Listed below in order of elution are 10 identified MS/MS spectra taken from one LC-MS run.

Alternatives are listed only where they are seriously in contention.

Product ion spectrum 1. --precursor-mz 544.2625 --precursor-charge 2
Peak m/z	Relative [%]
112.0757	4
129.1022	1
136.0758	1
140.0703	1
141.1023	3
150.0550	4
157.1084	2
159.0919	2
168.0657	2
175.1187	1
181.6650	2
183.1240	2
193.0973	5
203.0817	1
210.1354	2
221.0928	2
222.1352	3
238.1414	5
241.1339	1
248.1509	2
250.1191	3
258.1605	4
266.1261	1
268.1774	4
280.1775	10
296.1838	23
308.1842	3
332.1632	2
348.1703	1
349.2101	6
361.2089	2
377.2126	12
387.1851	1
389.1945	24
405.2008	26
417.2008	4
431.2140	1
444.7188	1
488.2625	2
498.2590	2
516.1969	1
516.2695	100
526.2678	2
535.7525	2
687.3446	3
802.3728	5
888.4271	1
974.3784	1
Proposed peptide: WVDGPDRDK [highly likely]
Mods: none; Bonds covered: 2 of 8; From protein: D-3-phosphoglycerate dehydrogenase (serA, P9WNX3); Position in protein: 28-36; Organism: Mycobacterium tuberculosis; Precursor neutral mass: 1086.510 Da
What each peak is: y1-H2O 129.1022, imm. W 159.0919, a2 258.1605, p-NH3^2 535.7525, y6 687.3446, y7 802.3728

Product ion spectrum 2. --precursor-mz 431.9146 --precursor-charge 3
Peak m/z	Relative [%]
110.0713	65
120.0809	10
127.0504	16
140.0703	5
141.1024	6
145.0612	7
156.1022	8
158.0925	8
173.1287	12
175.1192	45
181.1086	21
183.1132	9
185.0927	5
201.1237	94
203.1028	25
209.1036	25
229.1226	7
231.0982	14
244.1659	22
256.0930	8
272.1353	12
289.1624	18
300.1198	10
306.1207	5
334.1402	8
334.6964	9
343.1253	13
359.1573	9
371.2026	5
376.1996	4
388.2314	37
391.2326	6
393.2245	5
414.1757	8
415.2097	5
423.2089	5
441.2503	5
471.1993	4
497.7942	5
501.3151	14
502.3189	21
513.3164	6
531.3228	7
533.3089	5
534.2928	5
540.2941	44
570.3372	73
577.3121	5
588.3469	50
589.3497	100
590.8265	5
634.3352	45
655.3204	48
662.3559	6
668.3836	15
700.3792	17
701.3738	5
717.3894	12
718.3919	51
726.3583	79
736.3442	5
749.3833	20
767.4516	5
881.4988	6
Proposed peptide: LDALNVHEVKR [almost certain]
Mods: none; Bonds covered: 8 of 10; From protein: Phenolphthiocerol/phthiocerol polyketide synthase subunit C (ppsC, P96202); Position in protein: 1469-1479; Organism: Mycobacterium tuberculosis; Precursor neutral mass: 1292.722 Da
What each peak is: imm. H 110.0713, y1-NH3 158.0925, y1 175.1192, a2 201.1237, b2 229.1226, y5^2 334.6964, y7^2 441.2503, y8^2 497.7942, y4-H2O 513.3164, y4 531.3228, y9^2 533.3089, y10^2 590.8265, y5 668.3836, y6 767.4516, y7 881.4988
Probable co-eluting peptide: HADFFAR [z=2] - b2 209.1036, y3 393.2245, b4 471.1993, y4 540.2941, y5 655.3204, y6 726.3583

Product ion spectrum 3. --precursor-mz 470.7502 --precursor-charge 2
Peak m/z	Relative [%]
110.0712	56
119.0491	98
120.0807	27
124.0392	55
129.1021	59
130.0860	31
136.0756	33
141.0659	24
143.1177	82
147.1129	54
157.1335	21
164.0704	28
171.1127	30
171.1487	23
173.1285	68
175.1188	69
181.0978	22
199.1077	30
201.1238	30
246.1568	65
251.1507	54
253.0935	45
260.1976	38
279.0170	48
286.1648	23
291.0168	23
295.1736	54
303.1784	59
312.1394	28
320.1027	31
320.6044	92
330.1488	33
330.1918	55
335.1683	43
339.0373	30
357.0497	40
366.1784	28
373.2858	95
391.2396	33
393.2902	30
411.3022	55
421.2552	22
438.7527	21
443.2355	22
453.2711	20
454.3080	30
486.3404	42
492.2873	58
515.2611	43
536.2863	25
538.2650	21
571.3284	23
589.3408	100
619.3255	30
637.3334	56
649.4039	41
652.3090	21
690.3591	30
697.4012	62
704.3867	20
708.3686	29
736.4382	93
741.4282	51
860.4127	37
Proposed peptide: GM(ox)SYLVVR [highly likely]
Mods: oxidation on M2; Bonds covered: 4 of 7; From protein: Precorrin-8X methylmutase (cobH, P9WP87); Position in protein: 180-187; Organism: Mycobacterium tuberculosis; Precursor neutral mass: 939.486 Da
What each peak is: imm. Y 136.0756, b2-CH4SO 141.0659, y1 175.1188, p-CH4SO^2 438.7527, y4 486.3404, y5 649.4039, y6 736.4382
Probable co-eluting peptide: AVLHDTANPTMLK [z=3] - y1 147.1129, b2 171.1127, y2 260.1976, y3 391.2396, b4 421.2552, y4 492.2873, b5 536.2863, y5 589.3408, b6 637.3334, b7 708.3686

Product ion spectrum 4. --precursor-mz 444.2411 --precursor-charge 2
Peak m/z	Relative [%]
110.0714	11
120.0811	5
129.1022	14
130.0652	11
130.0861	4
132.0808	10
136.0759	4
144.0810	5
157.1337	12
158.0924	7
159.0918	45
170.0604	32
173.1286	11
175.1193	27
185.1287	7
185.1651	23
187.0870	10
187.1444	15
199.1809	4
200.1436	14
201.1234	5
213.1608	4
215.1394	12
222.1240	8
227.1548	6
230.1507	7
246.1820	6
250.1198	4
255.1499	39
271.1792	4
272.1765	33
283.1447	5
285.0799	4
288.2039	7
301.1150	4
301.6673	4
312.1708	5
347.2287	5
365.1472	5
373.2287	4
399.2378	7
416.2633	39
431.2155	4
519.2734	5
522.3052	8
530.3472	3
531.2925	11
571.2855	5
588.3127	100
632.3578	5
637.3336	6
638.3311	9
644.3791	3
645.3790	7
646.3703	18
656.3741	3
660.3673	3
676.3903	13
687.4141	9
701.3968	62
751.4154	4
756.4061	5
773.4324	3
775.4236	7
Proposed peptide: WLGDQLR [almost certain]
Mods: none; Bonds covered: 6 of 6; From protein: Glutamate decarboxylase (gadB, I6YG46); Position in protein: 353-359; Organism: Mycobacterium tuberculosis; Precursor neutral mass: 886.468 Da
What each peak is: y1-NH3 158.0924, imm. W 159.0918, y1 175.1193, y2-NH3 271.1792, a2 272.1765, y2 288.2039, internal GDQ 301.1150, y3-NH3 399.2378, y3 416.2633, y4 531.2925, y5-NH3 571.2855, y5 588.3127, y6 701.3968

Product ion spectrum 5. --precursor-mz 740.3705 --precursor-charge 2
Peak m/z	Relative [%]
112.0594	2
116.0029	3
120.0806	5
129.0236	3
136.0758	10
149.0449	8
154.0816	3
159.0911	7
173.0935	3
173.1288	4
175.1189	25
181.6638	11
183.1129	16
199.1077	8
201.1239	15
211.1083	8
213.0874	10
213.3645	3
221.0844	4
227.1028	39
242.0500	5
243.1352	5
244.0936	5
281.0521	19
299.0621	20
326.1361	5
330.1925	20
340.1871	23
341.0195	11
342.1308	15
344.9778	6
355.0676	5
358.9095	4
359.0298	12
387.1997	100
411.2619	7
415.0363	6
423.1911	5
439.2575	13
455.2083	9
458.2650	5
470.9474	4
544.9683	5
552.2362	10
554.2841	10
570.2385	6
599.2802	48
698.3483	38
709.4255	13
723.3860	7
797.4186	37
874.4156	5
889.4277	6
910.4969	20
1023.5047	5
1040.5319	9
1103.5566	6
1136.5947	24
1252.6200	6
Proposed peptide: EVDPELVVPDPDR [almost certain]
Mods: none; Bonds covered: 7 of 12; From protein: UvrABC system protein A (uvrA, P9WQK7); Position in protein: 293-305; Organism: Mycobacterium tuberculosis; Precursor neutral mass: 1478.726 Da
What each peak is: y1 175.1189, internal PE-CO 199.1077, a2 201.1239, b2-H2O 211.1083, internal DP 213.0874, internal PE 227.1028, internal EL 243.1352, b3-H2O 326.1361, internal PEL 340.1871, internal DPE 342.1308, y3 387.1997, b4-H2O 423.1911, internal PELV 439.2575, b5-H2O 552.2362, b5 570.2385, y5 599.2802, y6 698.3483, y7 797.4186, y8 910.4969, y10 1136.5947

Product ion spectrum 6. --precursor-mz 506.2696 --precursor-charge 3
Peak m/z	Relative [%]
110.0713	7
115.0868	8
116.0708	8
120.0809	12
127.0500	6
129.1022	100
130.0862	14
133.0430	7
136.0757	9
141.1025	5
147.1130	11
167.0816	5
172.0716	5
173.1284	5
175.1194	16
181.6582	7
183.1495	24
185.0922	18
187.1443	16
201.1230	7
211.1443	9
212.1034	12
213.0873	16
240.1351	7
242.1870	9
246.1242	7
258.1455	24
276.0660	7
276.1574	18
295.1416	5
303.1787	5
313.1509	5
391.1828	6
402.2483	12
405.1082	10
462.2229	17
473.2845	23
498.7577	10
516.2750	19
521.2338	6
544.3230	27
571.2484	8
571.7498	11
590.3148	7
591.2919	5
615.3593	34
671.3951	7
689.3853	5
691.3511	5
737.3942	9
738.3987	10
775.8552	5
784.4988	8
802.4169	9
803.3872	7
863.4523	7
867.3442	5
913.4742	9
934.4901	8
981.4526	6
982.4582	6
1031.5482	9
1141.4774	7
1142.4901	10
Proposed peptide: TTVSLADDVAAAVQR [almost certain]
Mods: none; Bonds covered: 7 of 14; From protein: Ribbon-helix-helix protein CopG domain-containing protein (Rv2132, O06243); Position in protein: 3-17; Organism: Mycobacterium tuberculosis; Precursor neutral mass: 1515.787 Da
What each peak is: y1 175.1194, b2-H2O 185.0922, y2 303.1787, y3 402.2483, y4 473.2845, y5 544.3230, y6 615.3593, b8 803.3872

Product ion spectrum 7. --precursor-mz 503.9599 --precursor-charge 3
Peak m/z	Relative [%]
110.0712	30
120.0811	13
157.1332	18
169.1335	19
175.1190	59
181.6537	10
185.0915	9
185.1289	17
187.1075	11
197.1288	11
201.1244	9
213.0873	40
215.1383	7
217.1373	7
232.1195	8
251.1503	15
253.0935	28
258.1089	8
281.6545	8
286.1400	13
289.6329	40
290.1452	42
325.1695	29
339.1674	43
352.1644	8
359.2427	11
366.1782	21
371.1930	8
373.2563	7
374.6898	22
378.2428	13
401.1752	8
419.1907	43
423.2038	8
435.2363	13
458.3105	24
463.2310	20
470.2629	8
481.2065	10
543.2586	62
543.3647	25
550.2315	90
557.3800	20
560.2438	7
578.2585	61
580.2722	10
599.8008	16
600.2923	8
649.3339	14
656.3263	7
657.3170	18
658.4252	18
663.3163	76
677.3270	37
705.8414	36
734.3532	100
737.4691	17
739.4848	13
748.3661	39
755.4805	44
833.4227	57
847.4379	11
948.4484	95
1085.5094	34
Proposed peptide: LAADVADVPTVVIAR [almost certain]
Mods: none; Bonds covered: 10 of 14; From protein: Isocitrate lyase (icl, P9WKK7); Position in protein: 214-228; Organism: Mycobacterium tuberculosis; Precursor neutral mass: 1508.858 Da
What each peak is: a2 157.1332, y1 175.1190, b2 185.1289, y3 359.2427, b4 371.1930, y7^2 378.2428, y4 458.3105, b5 470.2629, y5 557.3800, b7 656.3263, y6 658.4252, y7-H2O 737.4691, y7 755.4805
Probable co-eluting peptide: VPDIHDVALMEDR [z=3] - b2 197.1288, y2 290.1452, y3 419.1907, y4 550.2315, y5 663.3163, b6 677.3270, y6 734.3532, y7 833.4227, b8 847.4379, y8 948.4484, y9 1085.5094

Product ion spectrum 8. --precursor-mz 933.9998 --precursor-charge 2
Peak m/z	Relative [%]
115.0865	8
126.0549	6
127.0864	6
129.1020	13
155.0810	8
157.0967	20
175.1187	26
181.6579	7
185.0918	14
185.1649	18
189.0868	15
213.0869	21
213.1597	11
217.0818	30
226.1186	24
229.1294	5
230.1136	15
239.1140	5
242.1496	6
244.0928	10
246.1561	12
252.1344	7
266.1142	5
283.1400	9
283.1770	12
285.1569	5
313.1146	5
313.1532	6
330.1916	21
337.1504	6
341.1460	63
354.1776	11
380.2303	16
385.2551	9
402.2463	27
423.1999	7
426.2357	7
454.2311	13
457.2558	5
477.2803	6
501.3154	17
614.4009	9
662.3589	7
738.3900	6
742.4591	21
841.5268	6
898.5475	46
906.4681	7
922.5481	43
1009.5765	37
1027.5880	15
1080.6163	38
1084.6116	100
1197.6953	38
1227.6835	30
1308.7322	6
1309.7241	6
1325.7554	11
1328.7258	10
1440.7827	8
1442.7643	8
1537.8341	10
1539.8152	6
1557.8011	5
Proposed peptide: SELPDQLGEGVQIVGVAR [almost certain]
Mods: none; Bonds covered: 15 of 17; From protein: Uncharacterized protein Rv1546 (Rv1546, P9WLU7); Position in protein: 39-56; Organism: Mycobacterium tuberculosis; Precursor neutral mass: 1865.985 Da
What each peak is: internal GV-CO 129.1020, internal GV 157.0967, y1 175.1187, internal PD-CO 185.0918, internal IV-CO 185.1649, a2 189.0868, internal PD 213.0869, internal IV 213.1597, b2 217.0818, y2-NH3 229.1294, internal QL 242.1496, internal DQ 244.0928, y2 246.1561, internal GVQ 285.1569, internal PDQ 341.1460, y4 402.2463, internal LPDQ 454.2311, y5 501.3154, y6 614.4009, y7 742.4591, y8 841.5268, y9 898.5475, y10-H2O 1009.5765, y10 1027.5880, y11 1084.6116, y12 1197.6953, y13-NH3 1308.7322, y13-NH3 iso1 1309.7241, y13 1325.7554, y14 1440.7827, y15 1537.8341

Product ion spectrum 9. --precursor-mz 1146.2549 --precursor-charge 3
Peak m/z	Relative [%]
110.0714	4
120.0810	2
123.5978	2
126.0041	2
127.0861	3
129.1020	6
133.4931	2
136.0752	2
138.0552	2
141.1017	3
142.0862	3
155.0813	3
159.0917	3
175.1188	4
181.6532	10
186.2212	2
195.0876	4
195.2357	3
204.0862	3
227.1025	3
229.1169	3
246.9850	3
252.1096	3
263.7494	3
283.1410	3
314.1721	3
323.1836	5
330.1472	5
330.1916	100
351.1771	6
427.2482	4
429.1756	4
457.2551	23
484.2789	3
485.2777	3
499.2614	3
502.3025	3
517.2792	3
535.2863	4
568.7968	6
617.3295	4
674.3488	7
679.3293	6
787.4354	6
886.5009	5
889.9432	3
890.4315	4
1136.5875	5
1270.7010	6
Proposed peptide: HGGVKPANFLDIGGGASAEVM(ox)AAGLDVVLGDQQVK [highly likely]
Mods: oxidation on M21; Bonds covered: 11 of 34; From protein: Succinate--CoA ligase [ADP-forming] subunit beta (sucC, P9WGC5); Position in protein: 275-309; Organism: Mycobacterium tuberculosis; Precursor neutral mass: 3435.743 Da
What each peak is: imm. H 110.0714, imm. F 120.0810, y1-H2O 129.1020, b2 195.0876, b3 252.1096, internal PAN 283.1410, internal DVV 314.1721, a4 323.1836, b4 351.1771, internal GDQQ 429.1756, y9-H2O^2 484.2789, y4-NH3 485.2777, y4 502.3025, b11^2 568.7968, y5 617.3295, y6 674.3488, y7 787.4354, y8 886.5009, b19^2 889.9432, b11 1136.5875, y12 1270.7010

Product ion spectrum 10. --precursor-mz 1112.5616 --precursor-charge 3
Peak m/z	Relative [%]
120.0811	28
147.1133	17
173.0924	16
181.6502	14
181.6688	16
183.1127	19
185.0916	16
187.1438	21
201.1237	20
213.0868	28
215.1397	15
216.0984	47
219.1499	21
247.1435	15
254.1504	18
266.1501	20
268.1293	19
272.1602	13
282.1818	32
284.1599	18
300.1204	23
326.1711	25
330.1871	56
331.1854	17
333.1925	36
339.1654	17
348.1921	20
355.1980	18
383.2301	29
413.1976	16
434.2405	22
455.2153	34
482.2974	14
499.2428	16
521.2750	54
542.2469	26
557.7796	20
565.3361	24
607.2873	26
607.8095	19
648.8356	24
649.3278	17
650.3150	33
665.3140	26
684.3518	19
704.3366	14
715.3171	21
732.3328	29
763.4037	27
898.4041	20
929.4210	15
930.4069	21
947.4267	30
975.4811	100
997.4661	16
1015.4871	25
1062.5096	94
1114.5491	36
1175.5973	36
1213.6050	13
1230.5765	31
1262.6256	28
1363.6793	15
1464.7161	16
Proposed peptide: SQPSTANGGFPSVVVTAVTATTSISPDIESTWK [highly likely]
Mods: none; Bonds covered: 15 of 32; From protein: 3-oxoacyl-[acyl-carrier-protein] synthase 1 (kasA, P9WQD9); Position in protein: 2-34; Organism: Mycobacterium tuberculosis; Precursor neutral mass: 3334.663 Da
What each peak is: imm. F 120.0811, y1 147.1133, b2 216.0984, internal VTA-H2O 254.1504, internal PSV-H2O 266.1501, internal VTA 272.1602, internal PSV 284.1599, internal SPD 300.1204, internal PDI 326.1711, y2 333.1925, internal PSVV 383.2301, y3 434.2405, internal PDIE 455.2153, internal PSVVV 482.2974, y4 521.2750, internal PDIES 542.2469, y5 650.3150, y6 763.4037, b10-H2O 929.4210, b10 947.4267, y8 975.4811, y9 1062.5096, y10 1175.5973, b13 1230.5765, y11 1262.6256, y12 1363.6793, y13 1464.7161

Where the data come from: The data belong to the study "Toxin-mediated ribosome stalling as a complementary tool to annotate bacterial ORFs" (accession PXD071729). Organism of origin: Mycobacterium tuberculosis H37Rv. Enzyme used for proteolysis: trypsin. Spectra were acquired on Orbitrap Eclipse.